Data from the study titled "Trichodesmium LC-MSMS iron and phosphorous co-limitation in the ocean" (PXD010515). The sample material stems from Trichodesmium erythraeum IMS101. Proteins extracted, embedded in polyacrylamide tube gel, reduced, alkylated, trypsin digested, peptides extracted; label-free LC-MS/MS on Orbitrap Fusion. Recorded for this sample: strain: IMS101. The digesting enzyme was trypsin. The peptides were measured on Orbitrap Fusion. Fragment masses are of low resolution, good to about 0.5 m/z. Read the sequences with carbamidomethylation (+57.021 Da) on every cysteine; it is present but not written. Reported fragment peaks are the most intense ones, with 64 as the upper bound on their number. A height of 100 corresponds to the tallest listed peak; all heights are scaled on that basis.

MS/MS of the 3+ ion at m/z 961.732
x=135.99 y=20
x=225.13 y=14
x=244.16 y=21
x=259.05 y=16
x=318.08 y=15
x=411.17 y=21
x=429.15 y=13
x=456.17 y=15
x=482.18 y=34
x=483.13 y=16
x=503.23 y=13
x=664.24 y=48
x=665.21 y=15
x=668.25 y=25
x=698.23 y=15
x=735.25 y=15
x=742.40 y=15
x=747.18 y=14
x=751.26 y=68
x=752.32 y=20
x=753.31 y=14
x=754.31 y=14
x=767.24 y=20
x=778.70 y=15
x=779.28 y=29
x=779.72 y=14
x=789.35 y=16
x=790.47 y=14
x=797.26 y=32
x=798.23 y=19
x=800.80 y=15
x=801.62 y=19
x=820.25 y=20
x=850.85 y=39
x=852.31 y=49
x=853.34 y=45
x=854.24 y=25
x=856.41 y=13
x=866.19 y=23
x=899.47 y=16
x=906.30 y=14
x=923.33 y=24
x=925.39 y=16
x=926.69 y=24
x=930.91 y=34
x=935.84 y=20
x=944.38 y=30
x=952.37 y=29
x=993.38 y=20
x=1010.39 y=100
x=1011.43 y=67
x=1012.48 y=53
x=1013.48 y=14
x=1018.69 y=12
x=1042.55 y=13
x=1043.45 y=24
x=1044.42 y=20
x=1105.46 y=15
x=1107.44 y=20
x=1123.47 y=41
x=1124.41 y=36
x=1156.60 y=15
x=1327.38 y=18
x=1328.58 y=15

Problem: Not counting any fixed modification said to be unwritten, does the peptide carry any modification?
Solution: Yes, report oxidation on M8.

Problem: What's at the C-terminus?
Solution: It is arginine (R).

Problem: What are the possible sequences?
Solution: HSADAWEM[+15.9949]YGDNYGFLSATSPTMCR (confidence 99%)

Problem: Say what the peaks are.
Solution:
664.24  y5
751.26  y6 +S
852.31  y7 +T
923.33  y8 +A
1010.39  y9 +S
1123.47  y10 +L
225.13  b2 +HS
411.17  b4 +AD
482.18  b5 +A
668.25  b6 +W
797.26  b7 +E
944.38  b8 +M[+15.9949]
1107.44  b9 +Y
778.70  b13++
318.08  y2-NH3
906.30  y8-NH3
993.38  y9-NH3
1105.46  y10-H2O
135.99  imm Y
665.21  y5 13C
752.32  y6 13C
798.23  b7 13C
1011.43  y9 13C
1124.41  y10 13C

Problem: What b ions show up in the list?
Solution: b2, b4, b5, b6, b7, b8, b9 and b13.